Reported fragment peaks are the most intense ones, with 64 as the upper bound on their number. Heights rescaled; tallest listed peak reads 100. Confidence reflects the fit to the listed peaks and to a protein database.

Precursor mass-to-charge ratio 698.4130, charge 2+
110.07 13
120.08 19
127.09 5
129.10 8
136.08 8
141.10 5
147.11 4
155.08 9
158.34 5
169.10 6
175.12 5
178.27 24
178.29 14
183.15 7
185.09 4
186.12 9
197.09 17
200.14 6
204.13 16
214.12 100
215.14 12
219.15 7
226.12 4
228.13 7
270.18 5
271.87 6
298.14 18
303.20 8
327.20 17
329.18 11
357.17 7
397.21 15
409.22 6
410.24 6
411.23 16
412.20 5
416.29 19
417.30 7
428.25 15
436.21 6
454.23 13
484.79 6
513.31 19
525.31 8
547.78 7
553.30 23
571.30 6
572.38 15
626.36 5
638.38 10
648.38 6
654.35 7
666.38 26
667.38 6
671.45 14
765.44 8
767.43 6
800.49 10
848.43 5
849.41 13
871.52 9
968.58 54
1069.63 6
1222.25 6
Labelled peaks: {"147.11": "y1 +K", "204.13": "y2 +G", "303.20": "y3 +V", "416.29": "y4 +L", "572.38": "y6 +GV", "671.45": "y7 +V", "800.49": "y8 +E", "871.52": "y9 +A", "968.58": "y10 +P", "484.79": "y10++", "1069.63": "y11 +T", "214.12": "b2 +VN", "327.20": "b3 +I", "428.25": "b4 +T", "525.31": "b5 +P", "129.10": "y1-H2O", "197.09": "b2-NH3", "410.24": "b4-H2O", "411.23": "b4-NH3", "186.12": "a2", "141.10": "internal-PA-CO", "169.10": "internal-PA", "200.14": "internal-NI-CO", "215.14": "internal-IT", "228.13": "internal-NI", "298.14": "internal-PAE", "329.18": "internal-NIT", "357.17": "internal-AEVG", "397.21": "internal-PAEV", "454.23": "internal-PAEVG", "553.30": "internal-PAEVGV"}
Candidate: VNITPAEVGVLVGK
Assignment confidence: 99%
Mods: none | Monoisotopic mass: 1394.8133 Da | Precursor mass error: -1.3 ppm | From protein: Profilin-1 (PFN1, P07737) | Residues: 41-54 | Measured neutral mass: 1394.811 Da | Residues whose order the peaks leave open: V1-N2, G9-V10

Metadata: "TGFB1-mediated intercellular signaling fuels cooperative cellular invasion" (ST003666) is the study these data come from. The sample was obtained from Homo sapiens. Sample details: material: conditioned medium; strain: leader subpopulation. Digestion of the proteins employed trypsin. Fragment spectra were generated by HCD and measured on Thermo Orbitrap Fusion Lumos Tribrid.